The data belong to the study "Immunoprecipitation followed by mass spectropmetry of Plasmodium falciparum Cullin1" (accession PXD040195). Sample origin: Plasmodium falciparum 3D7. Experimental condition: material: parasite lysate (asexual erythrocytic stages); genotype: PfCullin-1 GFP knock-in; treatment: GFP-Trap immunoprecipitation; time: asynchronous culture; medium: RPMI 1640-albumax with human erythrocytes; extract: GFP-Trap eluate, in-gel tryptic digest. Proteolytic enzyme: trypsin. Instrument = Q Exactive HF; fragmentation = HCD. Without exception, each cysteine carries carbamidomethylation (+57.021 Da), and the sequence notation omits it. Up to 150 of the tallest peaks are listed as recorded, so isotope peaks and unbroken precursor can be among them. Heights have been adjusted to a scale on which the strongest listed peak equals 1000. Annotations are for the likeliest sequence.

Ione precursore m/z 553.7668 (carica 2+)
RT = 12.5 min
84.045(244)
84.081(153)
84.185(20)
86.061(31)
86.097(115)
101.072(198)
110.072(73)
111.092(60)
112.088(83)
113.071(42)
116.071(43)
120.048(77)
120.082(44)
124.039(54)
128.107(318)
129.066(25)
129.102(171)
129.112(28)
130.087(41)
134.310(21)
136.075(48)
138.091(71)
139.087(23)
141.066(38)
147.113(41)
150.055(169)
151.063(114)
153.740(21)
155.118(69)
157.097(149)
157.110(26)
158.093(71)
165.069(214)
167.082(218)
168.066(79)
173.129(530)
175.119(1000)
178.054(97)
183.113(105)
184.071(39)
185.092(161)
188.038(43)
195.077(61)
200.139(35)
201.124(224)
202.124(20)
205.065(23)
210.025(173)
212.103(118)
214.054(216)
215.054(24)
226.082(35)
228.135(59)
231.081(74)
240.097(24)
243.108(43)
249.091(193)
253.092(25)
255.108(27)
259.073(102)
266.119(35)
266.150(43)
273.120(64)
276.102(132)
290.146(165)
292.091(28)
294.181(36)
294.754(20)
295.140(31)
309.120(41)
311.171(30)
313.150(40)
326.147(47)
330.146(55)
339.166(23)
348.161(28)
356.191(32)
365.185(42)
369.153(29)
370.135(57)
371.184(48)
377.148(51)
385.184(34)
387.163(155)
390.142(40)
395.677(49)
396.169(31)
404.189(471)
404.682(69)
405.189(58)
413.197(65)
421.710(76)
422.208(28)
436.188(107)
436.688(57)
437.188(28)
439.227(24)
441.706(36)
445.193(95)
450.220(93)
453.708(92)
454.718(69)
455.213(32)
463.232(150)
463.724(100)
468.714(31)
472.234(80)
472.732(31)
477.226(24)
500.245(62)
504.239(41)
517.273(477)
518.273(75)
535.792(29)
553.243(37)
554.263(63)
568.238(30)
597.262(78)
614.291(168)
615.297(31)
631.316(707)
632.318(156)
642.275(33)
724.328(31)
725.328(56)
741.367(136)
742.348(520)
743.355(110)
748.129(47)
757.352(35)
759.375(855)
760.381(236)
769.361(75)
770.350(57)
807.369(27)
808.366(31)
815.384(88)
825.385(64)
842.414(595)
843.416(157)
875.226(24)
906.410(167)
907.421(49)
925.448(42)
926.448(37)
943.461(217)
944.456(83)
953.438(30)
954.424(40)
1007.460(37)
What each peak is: y1 +R = 175.119, y2 +D = 290.146, y3 +N = 404.189, y4 +L = 517.273, y5 +N = 631.316, y6 +Q = 759.375, y7 +M[+15.9949] = 906.410, y7++ = 453.708, y8 +T = 1007.460, b2 +VT = 201.124, b3 +M[+15.9949] = 348.161, y1-H2O = 157.110, y1-NH3 = 158.093, y2-NH3 = 273.120, y3-NH3 = 387.163, y4-NH3 = 500.245, y5-NH3 = 614.291, y6-H2O = 741.367, y6-NH3 = 742.348, y6-H2O++ = 371.184, y7-CH4SO = 842.414, y7-CH4SO++ = 421.710, y7-NH3++ = 445.193, y8-CH4SO = 943.461, b2-H2O = 183.113, b3-H2O = 330.146, a2 = 173.129, internal-NL-CO = 200.139, internal-NL = 228.135, internal-TM[+15.9949]-H2O = 231.081, internal-QN = 243.108, internal-TM[+15.9949] = 249.091, internal-M[+15.9949]Q = 276.102, internal-QNL = 356.191, internal-TM[+15.9949]Q = 377.148, internal-M[+15.9949]QN = 390.142, imm. Q-NH3 = 84.045, imm. L/I = 86.097, imm. Q = 101.072, imm. R-NH3 = 112.088, y3 iso1 = 405.189, y4 iso1 = 518.273, y5-NH3 iso1 = 615.297, y5 iso1 = 632.318, y6-NH3 iso1 = 743.355, y6 iso1 = 760.381, y7-CH4SO iso1 = 843.416, y7 iso1 = 907.421
Best match: VTM[+15.9949]QNLNDR, probability 99%
Bonds covered: 8 of 8
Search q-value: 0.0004